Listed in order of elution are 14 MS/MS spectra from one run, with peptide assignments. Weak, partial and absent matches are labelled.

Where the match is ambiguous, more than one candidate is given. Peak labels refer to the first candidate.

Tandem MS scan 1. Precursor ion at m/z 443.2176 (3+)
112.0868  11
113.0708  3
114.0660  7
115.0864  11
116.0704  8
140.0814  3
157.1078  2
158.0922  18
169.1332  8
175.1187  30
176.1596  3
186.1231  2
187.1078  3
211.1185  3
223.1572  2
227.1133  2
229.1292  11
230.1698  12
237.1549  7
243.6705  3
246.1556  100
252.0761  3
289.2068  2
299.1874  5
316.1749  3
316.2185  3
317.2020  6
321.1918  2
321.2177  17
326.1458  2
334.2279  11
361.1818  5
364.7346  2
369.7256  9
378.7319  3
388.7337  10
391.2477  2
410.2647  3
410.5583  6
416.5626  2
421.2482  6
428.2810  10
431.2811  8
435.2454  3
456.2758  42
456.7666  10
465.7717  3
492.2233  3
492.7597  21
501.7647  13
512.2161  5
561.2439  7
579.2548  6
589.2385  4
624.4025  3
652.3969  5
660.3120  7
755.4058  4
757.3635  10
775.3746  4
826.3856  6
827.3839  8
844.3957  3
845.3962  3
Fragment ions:
* 175.1187 = y1
* 246.1556 = y2
* 361.1818 = y3
* 492.2233 = y4
* 317.2020 = b1
* 237.1549 = b2²⁺
* 157.1078 = y1-H2O
* 158.0922 = y1-NH3
* 229.1292 = y2-NH3
* 561.2439 = y5-H3PO4
* 660.3120 = y6-H3PO4
* 757.3635 = y7-H3PO4
* 456.2758 = b2-NH3
* 652.3969 = b4-NH3
* 369.7256 = b5-H3PO4²⁺
* 435.2454 = b6-H3PO4²⁺
* 492.7597 = b7-H3PO4²⁺
* 289.2068 = a1
* 410.5583 = p-H3PO4³⁺
* 112.0868 = immonium R-NH3
* 230.1698 = tag ion
Interpretation: (tmt)-SRPVS(ph)MDAR - 0.99
Precursor mass error: -0.6 ppm | Bonds covered: 6 of 8 | Protein's organism: Homo sapiens | Residues whose order the peaks leave open: P3-S5

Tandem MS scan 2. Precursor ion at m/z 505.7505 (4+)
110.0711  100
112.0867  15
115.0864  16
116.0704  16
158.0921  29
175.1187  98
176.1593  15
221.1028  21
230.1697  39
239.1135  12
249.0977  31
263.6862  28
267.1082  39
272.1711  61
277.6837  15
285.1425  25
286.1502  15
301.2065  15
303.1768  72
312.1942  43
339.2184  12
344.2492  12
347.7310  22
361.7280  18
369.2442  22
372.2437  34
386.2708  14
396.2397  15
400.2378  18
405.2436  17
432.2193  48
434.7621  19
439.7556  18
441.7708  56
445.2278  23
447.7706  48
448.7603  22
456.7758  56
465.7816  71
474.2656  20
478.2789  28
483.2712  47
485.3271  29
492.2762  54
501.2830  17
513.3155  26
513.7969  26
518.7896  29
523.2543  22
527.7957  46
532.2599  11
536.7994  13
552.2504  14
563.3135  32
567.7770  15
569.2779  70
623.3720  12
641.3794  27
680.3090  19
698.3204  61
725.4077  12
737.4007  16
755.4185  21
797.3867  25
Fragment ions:
* 175.1187 = y1
* 303.1768 = y2
* 432.2193 = y3
* 569.2779 = y4
* 285.1425 = y4²⁺
* 698.3204 = y5
* 797.3867 = y6
* 386.2708 = b1
* 277.6837 = b3²⁺
* 158.0921 = y1-NH3
* 286.1502 = y2-NH3
* 552.2504 = y4-NH3
* 680.3090 = y5-H2O
* 312.1942 = b4-H3PO4²⁺
* 361.7280 = b5-H3PO4²⁺
* 405.2436 = b6-H3PO4²⁺
* 445.2278 = b6-H2O²⁺
* 448.7603 = b7-H3PO4²⁺
* 492.2762 = b8-H3PO4²⁺
* 532.2599 = b8-H2O²⁺
* 527.7957 = b9-H3PO4²⁺
* 567.7770 = b9-H2O²⁺
* 563.3135 = b10-H3PO4²⁺
* 239.1135 = int. EH-CO
* 249.0977 = int. EH-H2O
* 267.1082 = int. EH
* 110.0711 = immonium H
* 112.0867 = immonium R-NH3
* 230.1697 = tag ion
Interpretation: (tmt)-RPAS(ph)VSSSAAVEHEQR - 0.98
Precursor mass error: -0.4 ppm | Bonds covered: 8 of 15 | Protein's organism: Homo sapiens | Residues whose order the peaks leave open: P2-A3, S4-A10

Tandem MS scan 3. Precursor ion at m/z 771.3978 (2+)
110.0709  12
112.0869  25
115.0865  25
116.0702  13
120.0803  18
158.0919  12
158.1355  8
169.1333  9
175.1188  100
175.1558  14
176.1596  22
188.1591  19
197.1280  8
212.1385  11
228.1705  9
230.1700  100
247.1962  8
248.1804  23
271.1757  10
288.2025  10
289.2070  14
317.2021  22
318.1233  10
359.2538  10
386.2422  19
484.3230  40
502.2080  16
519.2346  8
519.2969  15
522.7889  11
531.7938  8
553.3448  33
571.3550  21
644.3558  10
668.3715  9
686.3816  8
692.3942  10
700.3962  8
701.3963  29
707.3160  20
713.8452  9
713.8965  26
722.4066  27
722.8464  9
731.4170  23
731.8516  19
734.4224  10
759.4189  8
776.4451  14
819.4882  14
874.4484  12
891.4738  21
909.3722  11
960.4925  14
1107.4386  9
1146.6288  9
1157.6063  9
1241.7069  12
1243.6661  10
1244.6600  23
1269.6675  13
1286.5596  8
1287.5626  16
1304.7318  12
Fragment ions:
* 175.1188 = y1
* 288.2025 = y2
* 484.3230 = y4
* 317.2021 = b1
* 519.2969 = b3
* 776.4451 = b5
* 891.4738 = b6
* 158.0919 = y1-NH3
* 271.1757 = y2-NH3
* 553.3448 = y5-H3PO4
* 668.3715 = y6-H3PO4
* 759.4189 = b5-NH3
* 874.4484 = b6-NH3
* 960.4925 = b7-H3PO4
* 289.2070 = a1
* 722.4066 = p-H3PO4²⁺
* 112.0869 = immonium R-NH3
* 230.1700 = tag ion
Interpretation: (tmt)-STTTRDS(ph)PVLR - 0.99
Precursor mass error: -0.2 ppm | Bonds covered: 7 of 10 | Protein's organism: Homo sapiens | Residues whose order the peaks leave open: T4-R5, P8-V9

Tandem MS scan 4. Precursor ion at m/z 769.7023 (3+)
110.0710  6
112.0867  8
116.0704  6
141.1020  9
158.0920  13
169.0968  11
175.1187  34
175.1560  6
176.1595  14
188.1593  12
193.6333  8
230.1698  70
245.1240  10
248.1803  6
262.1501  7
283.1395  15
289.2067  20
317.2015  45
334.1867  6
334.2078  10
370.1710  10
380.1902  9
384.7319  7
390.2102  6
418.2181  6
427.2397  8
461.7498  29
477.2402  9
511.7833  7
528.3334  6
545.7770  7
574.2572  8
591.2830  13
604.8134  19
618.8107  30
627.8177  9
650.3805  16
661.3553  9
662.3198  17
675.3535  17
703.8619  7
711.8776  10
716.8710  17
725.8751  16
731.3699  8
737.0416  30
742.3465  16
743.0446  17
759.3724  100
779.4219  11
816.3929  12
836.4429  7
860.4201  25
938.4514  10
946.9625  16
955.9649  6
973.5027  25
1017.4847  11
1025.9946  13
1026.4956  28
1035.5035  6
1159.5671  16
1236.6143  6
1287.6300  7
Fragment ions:
* 175.1187 = y1
* 262.1501 = y2
* 390.2102 = y3
* 477.2402 = y4
* 591.2830 = y5
* 662.3198 = y6
* 759.3724 = y7
* 380.1902 = y7²⁺
* 860.4201 = y8
* 973.5027 = y9
* 1159.5671 = y11
* 1287.6300 = y12
* 317.2015 = b1
* 334.2078 = b4²⁺
* 427.2397 = b6²⁺
* 158.0920 = y1-NH3
* 245.1240 = y2-NH3
* 574.2572 = y5-NH3
* 742.3465 = y7-NH3
* 946.9625 = y18-H3PO4²⁺
* 650.3805 = b4-NH3
* 779.4219 = b5-NH3
* 836.4429 = b6-NH3
* 461.7498 = b7-H3PO4²⁺
* 1236.6143 = b10-H3PO4
* 618.8107 = b10-H3PO4²⁺
* 675.3535 = b11-H3PO4²⁺
* 725.8751 = b12-H3PO4²⁺
* 289.2067 = a1
* 737.0416 = p-H3PO4³⁺
* 141.1020 = int. PA-CO
* 169.0968 = int. PA
* 283.1395 = int. PAN
* 370.1710 = int. PANS
* 112.0867 = immonium R-NH3
* 230.1698 = tag ion
Interpretation: (tmt)-SPPREGS(ph)QGELTPANSQSR - 0.99
Precursor mass error: -0.2 ppm | Bonds covered: 14 of 18 | Protein's organism: Homo sapiens | Residues whose order the peaks leave open: P2-R4, E5-G6, G9-E10

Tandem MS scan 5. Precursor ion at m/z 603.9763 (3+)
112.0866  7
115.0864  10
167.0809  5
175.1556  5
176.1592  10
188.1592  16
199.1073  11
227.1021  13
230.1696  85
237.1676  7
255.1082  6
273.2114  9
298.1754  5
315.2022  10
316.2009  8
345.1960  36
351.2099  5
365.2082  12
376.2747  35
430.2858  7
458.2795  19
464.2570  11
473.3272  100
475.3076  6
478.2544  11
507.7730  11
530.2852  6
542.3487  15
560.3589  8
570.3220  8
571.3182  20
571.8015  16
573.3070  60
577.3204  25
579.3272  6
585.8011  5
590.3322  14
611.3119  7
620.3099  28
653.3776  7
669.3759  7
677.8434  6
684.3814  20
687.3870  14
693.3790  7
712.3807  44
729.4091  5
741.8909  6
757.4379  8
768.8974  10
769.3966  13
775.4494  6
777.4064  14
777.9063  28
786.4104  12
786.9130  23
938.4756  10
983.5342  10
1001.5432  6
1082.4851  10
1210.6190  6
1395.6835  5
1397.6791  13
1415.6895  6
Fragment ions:
* 376.2747 = y1
* 473.3272 = y2
* 237.1676 = y2²⁺
* 345.1960 = b1
* 458.2795 = b2
* 573.3070 = b3
* 729.4091 = b4
* 365.2082 = b4²⁺
* 478.2544 = b6²⁺
* 585.8011 = b8²⁺
* 542.3487 = y3-H3PO4
* 757.4379 = y5-H3PO4
* 983.5342 = y7-H3PO4
* 570.3220 = y8-H3PO4²⁺
* 684.3814 = y10-H3PO4²⁺
* 712.3807 = b4-NH3
* 938.4756 = b6-NH3
* 620.3099 = b9-H3PO4²⁺
* 430.2858 = a2
* 571.3182 = p-H3PO4³⁺
* 199.1073 = int. PE-CO
* 227.1021 = int. PE
* 112.0866 = immonium R-NH3
* 230.1696 = tag ion
Interpretation: (tmt)-DLDRPESQS(ph)PK(tmt) - 0.90; or (tmt)-DLDRPES(ph)QSPK(tmt) - 0.05
Precursor mass error: -0.3 ppm | Bonds covered: 8 of 10 | Protein's organism: Homo sapiens | Residues whose order the peaks leave open: P5-E6, S7-Q8

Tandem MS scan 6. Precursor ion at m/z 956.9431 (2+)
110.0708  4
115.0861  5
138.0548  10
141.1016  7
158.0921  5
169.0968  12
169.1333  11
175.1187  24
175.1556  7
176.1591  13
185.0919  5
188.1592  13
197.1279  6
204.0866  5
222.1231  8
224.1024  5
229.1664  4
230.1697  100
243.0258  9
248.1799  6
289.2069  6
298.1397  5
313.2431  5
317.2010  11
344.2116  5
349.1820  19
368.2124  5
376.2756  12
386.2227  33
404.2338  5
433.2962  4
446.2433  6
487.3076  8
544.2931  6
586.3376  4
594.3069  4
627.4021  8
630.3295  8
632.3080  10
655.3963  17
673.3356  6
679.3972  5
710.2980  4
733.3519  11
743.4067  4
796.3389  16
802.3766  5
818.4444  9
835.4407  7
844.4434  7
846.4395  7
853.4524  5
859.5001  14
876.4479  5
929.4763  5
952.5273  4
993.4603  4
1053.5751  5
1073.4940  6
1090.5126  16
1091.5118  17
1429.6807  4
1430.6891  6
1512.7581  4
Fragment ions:
* 175.1187 = y1
* 993.4603 = y11
* 1090.5126 = y12
* 1429.6807 = y15
* 317.2010 = b1
* 710.2980 = b4
* 158.0921 = y1-NH3
* 1073.4940 = y12-NH3
* 386.2227 = b2-H3PO4
* 289.2069 = a1
* 230.1697 = tag ion
* 1091.5118 = y12 M+1
* 1430.6891 = y15 M+1
Interpretation: (tmt)-SS(ph)PELPPSGGSTTSGSR - 0.85
Precursor mass error: -3.2 ppm | Bonds covered: 6 of 16 | Protein's organism: Homo sapiens | Residues whose order the peaks leave open: P3-E4, P7-S16

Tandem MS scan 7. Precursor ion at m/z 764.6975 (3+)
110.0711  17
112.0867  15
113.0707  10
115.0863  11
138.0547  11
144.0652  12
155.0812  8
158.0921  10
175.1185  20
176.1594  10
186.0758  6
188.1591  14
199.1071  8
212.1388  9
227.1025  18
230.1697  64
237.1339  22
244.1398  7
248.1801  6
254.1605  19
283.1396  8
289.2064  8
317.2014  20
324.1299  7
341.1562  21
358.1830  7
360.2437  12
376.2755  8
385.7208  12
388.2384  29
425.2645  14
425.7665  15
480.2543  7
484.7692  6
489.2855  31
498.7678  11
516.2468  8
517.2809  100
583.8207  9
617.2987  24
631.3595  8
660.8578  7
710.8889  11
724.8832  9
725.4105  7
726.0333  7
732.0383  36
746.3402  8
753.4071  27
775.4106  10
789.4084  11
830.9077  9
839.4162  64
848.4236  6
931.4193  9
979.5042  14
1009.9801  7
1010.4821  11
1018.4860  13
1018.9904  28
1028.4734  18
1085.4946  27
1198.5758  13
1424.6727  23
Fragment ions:
* 175.1185 = y1
* 317.2014 = b1
* 388.2384 = b2
* 517.2809 = b3
* 385.7208 = b5²⁺
* 498.7678 = b7²⁺
* 583.8207 = b9²⁺
* 660.8578 = b11²⁺
* 724.8832 = b12²⁺
* 789.4084 = b13²⁺
* 158.0921 = y1-NH3
* 244.1398 = y2-H3PO4
* 358.1830 = y3-H3PO4
* 516.2468 = y5-H3PO4
* 617.2987 = y6-H3PO4
* 746.3402 = y7-H3PO4
* 931.4193 = y9-H3PO4
* 1028.4734 = y10-H3PO4
* 1085.4946 = y11-H3PO4
* 1198.5758 = y12-H3PO4
* 1424.6727 = y14-H3PO4
* 839.4162 = y16-H3PO4²⁺
* 753.4071 = b5-NH3
* 979.5042 = b7-NH3
* 289.2064 = a1
* 360.2437 = a2
* 489.2855 = a3
* 732.0383 = p-H3PO4³⁺
* 155.0812 = int. GP
* 199.1071 = int. EP-CO
* 227.1025 = int. EP
* 254.1605 = int. PR
* 283.1396 = int. PGQ
* 480.2543 = int. EPRP
* 112.0867 = immonium R-NH3
* 230.1697 = tag ion
Interpretation: (tmt)-SAEPRPELGPGQETGTNS(ph)R - 0.98
Precursor mass error: -1.7 ppm | Bonds covered: 10 of 18 | Protein's organism: Homo sapiens | Residues whose order the peaks leave open: P4-R5, P6-E7, L8-G9, P10-G11, T14-S18

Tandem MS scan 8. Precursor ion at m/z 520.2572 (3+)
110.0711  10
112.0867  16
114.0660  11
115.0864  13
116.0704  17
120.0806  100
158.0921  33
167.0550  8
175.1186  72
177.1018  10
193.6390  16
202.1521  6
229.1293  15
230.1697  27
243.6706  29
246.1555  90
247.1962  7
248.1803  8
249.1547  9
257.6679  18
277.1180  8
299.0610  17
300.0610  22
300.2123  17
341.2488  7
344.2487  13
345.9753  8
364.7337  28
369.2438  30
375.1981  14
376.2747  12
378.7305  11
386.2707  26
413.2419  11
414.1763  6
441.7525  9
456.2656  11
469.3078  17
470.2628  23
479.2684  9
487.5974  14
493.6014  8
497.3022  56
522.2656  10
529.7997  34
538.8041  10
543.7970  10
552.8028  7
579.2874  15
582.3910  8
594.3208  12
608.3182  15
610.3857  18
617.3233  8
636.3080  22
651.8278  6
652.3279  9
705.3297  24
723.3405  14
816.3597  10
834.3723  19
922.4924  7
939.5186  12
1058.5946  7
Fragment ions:
* 175.1186 = y1
* 246.1555 = y2
* 375.1981 = y3
* 522.2656 = y4
* 579.2874 = y5
* 636.3080 = y6
* 386.2707 = b1
* 193.6390 = b1²⁺
* 257.6679 = b2²⁺
* 378.7305 = b4²⁺
* 158.0921 = y1-NH3
* 229.1293 = y2-NH3
* 705.3297 = y7-H3PO4
* 834.3723 = y8-H3PO4
* 497.3022 = b2-NH3
* 249.1547 = b2-NH3²⁺
* 610.3857 = b3-NH3
* 413.2419 = b5-H3PO4²⁺
* 441.7525 = b6-H3PO4²⁺
* 939.5186 = b7-H3PO4
* 470.2628 = b7-H3PO4²⁺
* 543.7970 = b8-H3PO4²⁺
* 608.3182 = b9-H3PO4²⁺
* 487.5974 = p-H3PO4³⁺
* 277.1180 = int. FE
* 112.0867 = immonium R-NH3
* 120.0806 = immonium F
* 230.1697 = tag ion
Interpretation: (tmt)-RQLES(ph)GGFEAR - 0.99
Precursor mass error: -0.4 ppm | Bonds covered: 9 of 10 | Protein's organism: Homo sapiens | Residues whose order the peaks leave open: L3-E4

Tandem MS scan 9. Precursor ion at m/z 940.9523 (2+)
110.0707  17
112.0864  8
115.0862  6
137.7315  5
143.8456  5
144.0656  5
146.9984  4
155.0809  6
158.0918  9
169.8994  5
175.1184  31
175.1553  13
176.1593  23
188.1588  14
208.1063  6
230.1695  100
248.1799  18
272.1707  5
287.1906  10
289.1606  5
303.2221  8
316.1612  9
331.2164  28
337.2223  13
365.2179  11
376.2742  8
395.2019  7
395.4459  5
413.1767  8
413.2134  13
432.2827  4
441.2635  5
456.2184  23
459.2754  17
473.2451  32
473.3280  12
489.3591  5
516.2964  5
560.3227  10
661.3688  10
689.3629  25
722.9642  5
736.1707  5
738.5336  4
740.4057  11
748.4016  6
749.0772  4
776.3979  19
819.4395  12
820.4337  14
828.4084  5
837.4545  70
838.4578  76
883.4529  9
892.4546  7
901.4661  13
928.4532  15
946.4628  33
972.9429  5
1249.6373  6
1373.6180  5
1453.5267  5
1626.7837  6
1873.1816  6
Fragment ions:
* 175.1184 = y1
* 473.2451 = y5
* 740.4057 = y8
* 837.4545 = y9
* 331.2164 = b1
* 459.2754 = b2
* 560.3227 = b3
* 689.3629 = b4
* 776.3979 = b5
* 158.0918 = y1-NH3
* 456.2184 = y5-NH3
* 819.4395 = y9-H2O
* 820.4337 = y9-NH3
* 441.2635 = b2-H2O
* 946.4628 = b7-H3PO4
* 303.2221 = a1
* 661.3688 = a4
* 748.4016 = a5
* 365.2179 = int. PPGI
* 112.0864 = immonium R-NH3
* 230.1695 = tag ion
* 838.4578 = y9 M+1
Interpretation: (tmt)-TQTESST(ph)PPGIPGGSR - 0.65; or (tmt)-TQTESS(ph)TPPGIPGGSR - 0.30

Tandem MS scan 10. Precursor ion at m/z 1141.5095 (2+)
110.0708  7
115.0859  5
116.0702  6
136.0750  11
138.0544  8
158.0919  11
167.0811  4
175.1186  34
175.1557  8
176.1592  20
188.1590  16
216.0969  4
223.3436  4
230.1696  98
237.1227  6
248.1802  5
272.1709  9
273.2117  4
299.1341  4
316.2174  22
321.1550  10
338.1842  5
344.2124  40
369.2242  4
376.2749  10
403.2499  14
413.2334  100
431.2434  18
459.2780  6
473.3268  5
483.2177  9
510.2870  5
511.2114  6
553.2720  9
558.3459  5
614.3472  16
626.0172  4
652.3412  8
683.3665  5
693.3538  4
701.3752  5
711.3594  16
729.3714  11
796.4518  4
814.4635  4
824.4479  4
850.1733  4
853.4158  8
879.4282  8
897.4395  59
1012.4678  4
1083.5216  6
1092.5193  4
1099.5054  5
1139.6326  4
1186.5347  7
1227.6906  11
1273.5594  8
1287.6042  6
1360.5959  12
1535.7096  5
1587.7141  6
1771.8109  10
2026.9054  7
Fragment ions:
* 175.1186 = y1
* 338.1842 = y2
* 553.2720 = y5
* 652.3412 = y6
* 897.4395 = y9
* 1012.4678 = y10
* 1099.5054 = y11
* 1186.5347 = y12
* 1273.5594 = y13
* 1360.5959 = y14
* 1587.7141 = y16
* 1771.8109 = y18
* 344.2124 = b1
* 511.2114 = b2
* 158.0919 = y1-NH3
* 321.1550 = y2-NH3
* 879.4282 = y9-H2O
* 413.2334 = b2-H3PO4
* 510.2870 = b3-H3PO4
* 711.3594 = b5-H3PO4
* 824.4479 = b6-H3PO4
* 1287.6042 = b11-H3PO4
* 316.2174 = a1
* 483.2177 = a2
* 1092.5193 = p-H3PO4²⁺
* 216.0969 = int. GGT
* 299.1341 = int. PSN
* 136.0750 = immonium Y
* 230.1696 = tag ion
Interpretation: (tmt)-NS(ph)PSNLSSSSDTGSVGGTYR - 0.95
Precursor mass error: -0.8 ppm | Bonds covered: 13 of 19 | Protein's organism: Homo sapiens | Residues whose order the peaks leave open: P3-S4, N5-L6, T12-S14, G16-T18

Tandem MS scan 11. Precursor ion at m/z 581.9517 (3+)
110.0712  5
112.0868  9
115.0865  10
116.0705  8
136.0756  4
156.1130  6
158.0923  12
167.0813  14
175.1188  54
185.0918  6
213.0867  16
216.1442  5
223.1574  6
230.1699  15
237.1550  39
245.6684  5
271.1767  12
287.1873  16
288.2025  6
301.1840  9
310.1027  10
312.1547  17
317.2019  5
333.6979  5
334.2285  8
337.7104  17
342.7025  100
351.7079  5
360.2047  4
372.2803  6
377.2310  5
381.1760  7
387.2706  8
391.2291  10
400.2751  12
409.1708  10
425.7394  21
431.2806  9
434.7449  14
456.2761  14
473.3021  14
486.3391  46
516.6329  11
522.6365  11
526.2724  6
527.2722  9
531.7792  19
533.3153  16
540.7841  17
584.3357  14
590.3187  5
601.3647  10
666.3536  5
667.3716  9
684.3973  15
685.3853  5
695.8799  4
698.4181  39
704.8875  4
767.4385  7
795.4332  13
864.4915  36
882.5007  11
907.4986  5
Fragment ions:
* 175.1188 = y1
* 288.2025 = y2
* 387.2706 = y3
* 486.3391 = y4
* 698.4181 = y6
* 317.2019 = b1
* 473.3021 = b2
* 237.1550 = b2²⁺
* 601.3647 = b3
* 301.1840 = b3²⁺
* 158.0923 = y1-NH3
* 271.1767 = y2-NH3
* 767.4385 = y7-H3PO4
* 864.4915 = y8-H3PO4
* 456.2761 = b2-NH3
* 584.3357 = b3-NH3
* 684.3973 = b4-H3PO4
* 342.7025 = b4-H3PO4²⁺
* 391.2291 = b5-H3PO4²⁺
* 185.0918 = int. PD-CO
* 213.0867 = int. PD
* 312.1547 = int. PDV
* 112.0868 = immonium R-NH3
* 230.1699 = tag ion
Interpretation: (tmt)-SRQT(ph)PS(ph)PDVVLR - 0.99
Precursor mass error: +0.7 ppm | Bonds covered: 8 of 11 | Protein's organism: Homo sapiens | Residues whose order the peaks leave open: T4-S6, P7-D8

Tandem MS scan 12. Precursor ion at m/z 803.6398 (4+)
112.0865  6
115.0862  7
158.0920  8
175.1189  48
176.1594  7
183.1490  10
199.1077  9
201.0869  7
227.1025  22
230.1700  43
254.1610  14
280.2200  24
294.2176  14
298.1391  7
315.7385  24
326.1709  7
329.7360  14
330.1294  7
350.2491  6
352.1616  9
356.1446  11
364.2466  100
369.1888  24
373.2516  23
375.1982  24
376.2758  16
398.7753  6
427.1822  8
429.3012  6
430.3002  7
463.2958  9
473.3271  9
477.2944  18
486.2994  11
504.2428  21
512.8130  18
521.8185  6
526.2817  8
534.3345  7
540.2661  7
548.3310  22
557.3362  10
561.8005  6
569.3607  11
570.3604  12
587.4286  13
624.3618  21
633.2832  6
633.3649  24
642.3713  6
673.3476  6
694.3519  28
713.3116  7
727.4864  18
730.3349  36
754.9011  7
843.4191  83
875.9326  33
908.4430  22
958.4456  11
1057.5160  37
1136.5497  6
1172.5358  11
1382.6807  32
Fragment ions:
* 175.1189 = y1
* 375.1982 = y3
* 504.2428 = y4
* 633.2832 = y5
* 730.3349 = y6
* 843.4191 = y7
* 958.4456 = y8
* 1057.5160 = y9
* 1172.5358 = y10
* 1382.6807 = y12
* 875.9326 = y15²⁺
* 587.4286 = b1
* 294.2176 = b1²⁺
* 329.7360 = b2²⁺
* 526.2817 = b5²⁺
* 561.8005 = b6²⁺
* 158.0920 = y1-NH3
* 713.3116 = y6-NH3
* 727.4864 = b3-H3PO4
* 364.2466 = b3-H3PO4²⁺
* 477.2944 = b5-H3PO4²⁺
* 512.8130 = b6-H3PO4²⁺
* 548.3310 = b7-H3PO4²⁺
* 199.1077 = int. PE-CO
* 201.0869 = int. EA
* 227.1025 = int. PE
* 254.1610 = int. PR
* 298.1391 = int. PEA
* 326.1709 = int. DPI
* 330.1294 = int. DVD
* 356.1446 = int. PEE
* 369.1888 = int. PRD
* 427.1822 = int. PEEA
* 540.2661 = int. PIDVD
* 694.3519 = int. PRDPID
* 112.0865 = immonium R-NH3
* 230.1700 = tag ion
Interpretation: (tmt)-K(tmt)AS(ph)PEAAST(ph)PRDPIDVDLPEEAER - 0.85; or (tmt)-K(tmt)AS(ph)PEAAS(ph)TPRDPIDVDLPEEAER - 0.15
Precursor mass error: +1.5 ppm | Bonds covered: 15 of 23 | Protein's organism: Homo sapiens | Residues whose order the peaks leave open: S3-E5, A7-T9, P10-D12, P13-I14, A22-E23

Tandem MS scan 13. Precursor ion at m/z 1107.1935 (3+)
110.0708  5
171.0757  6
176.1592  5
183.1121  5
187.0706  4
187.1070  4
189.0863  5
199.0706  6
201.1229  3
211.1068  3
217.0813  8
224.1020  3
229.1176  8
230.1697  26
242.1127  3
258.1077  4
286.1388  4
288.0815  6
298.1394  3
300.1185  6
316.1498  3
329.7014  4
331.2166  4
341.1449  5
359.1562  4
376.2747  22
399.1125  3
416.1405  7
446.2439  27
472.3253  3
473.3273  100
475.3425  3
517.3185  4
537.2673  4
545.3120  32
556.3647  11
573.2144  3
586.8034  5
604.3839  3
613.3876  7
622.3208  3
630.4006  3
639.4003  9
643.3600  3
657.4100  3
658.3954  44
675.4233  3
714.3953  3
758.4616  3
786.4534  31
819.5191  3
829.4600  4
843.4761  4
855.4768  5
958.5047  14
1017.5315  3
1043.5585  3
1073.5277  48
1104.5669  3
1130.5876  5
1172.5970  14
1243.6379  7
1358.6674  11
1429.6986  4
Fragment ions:
* 376.2747 = y1
* 473.3273 = y2
* 331.2166 = b1
* 446.2439 = b2
* 545.3120 = b3
* 658.3954 = b4
* 786.4534 = b5
* 843.4761 = b6
* 958.5047 = b7
* 1073.5277 = b8
* 1172.5970 = b9
* 1243.6379 = b10
* 1358.6674 = b11
* 1429.6986 = b12
* 556.3647 = y3-H3PO4
* 657.4100 = y4-H3PO4
* 517.3185 = a3
* 630.4006 = a4
* 758.4616 = a5
* 171.0757 = int. TS-H2O
* 187.0706 = int. AD
* 187.1070 = int. VS
* 189.0863 = int. TS
* 199.0706 = int. SE-H2O
* 201.1229 = int. EV-CO
* 211.1068 = int. EV-H2O
* 217.0813 = int. SE
* 229.1176 = int. EV
* 258.1077 = int. ADA
* 286.1388 = int. DVA
* 288.0815 = int. GDD
* 298.1394 = int. SEV-H2O
* 316.1498 = int. SEV
* 359.1562 = int. ADAT
* 416.1405 = int. QGDD
* 230.1697 = tag ion
Interpretation: (tmt)-TDVIQGDDVADATSEVEVSSTSETT(ph)PK(tmt) - 0.20; or (tmt)-TDVIQGDDVADATSEVEVSS(ph)TSETTPK(tmt) - 0.20; or (tmt)-TDVIQGDDVADATSEVEVSSTS(ph)ETTPK(tmt) - 0.15; or (tmt)-TDVIQGDDVADATSEVEVS(ph)STSETTPK(tmt) - 0.15

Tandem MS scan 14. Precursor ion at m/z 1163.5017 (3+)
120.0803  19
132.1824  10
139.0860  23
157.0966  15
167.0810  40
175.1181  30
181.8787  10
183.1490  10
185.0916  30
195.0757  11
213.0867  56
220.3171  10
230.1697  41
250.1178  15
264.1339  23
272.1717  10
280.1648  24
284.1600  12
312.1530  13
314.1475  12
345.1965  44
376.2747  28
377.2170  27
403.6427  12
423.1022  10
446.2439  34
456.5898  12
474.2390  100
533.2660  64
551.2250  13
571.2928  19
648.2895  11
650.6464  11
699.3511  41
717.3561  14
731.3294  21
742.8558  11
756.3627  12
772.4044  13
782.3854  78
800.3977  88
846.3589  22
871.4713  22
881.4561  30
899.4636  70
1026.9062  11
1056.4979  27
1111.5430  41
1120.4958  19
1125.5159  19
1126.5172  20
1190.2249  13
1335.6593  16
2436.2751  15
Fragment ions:
* 175.1181 = y1
* 533.2660 = y4
* 648.2895 = y5
* 1120.4958 = y9
* 345.1965 = b1
* 474.2390 = b2
* 571.2928 = b3
* 699.3511 = b4
* 800.3977 = b5
* 899.4636 = b6
* 1111.5430 = b8
* 731.3294 = y6-CH4SO
* 846.3589 = y7-CH4SO
* 1056.4979 = y9-CH4SO
* 782.3854 = b5-H2O
* 881.4561 = b6-H2O
* 446.2439 = a2
* 772.4044 = a5
* 871.4713 = a6
* 157.0966 = int. PS-CO
* 167.0810 = int. PS-H2O
* 185.0916 = int. PS
* 213.0867 = int. PD
* 284.1600 = int. VPS
* 312.1530 = int. VPD
* 120.0803 = immonium F
* 230.1697 = tag ion
Interpretation: (tmt)-DEPQTVPDVPSFGES(ph)PPLS(ph)PIDM(ox)DTQER - 0.60; or (tmt)-DEPQTVPDVPS(ph)FGESPPLS(ph)PIDM(ox)DTQER - 0.20; or (tmt)-DEPQTVPDVPS(ph)FGES(ph)PPLSPIDM(ox)DTQER - 0.10
Protein's organism: Homo sapiens

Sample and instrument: Origin (species): Homo sapiens. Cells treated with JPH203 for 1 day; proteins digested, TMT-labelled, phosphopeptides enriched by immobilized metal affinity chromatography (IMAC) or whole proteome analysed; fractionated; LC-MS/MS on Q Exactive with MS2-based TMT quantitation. The peptides come from proteins digested with trypsin. Note that the instrument was Q Exactive.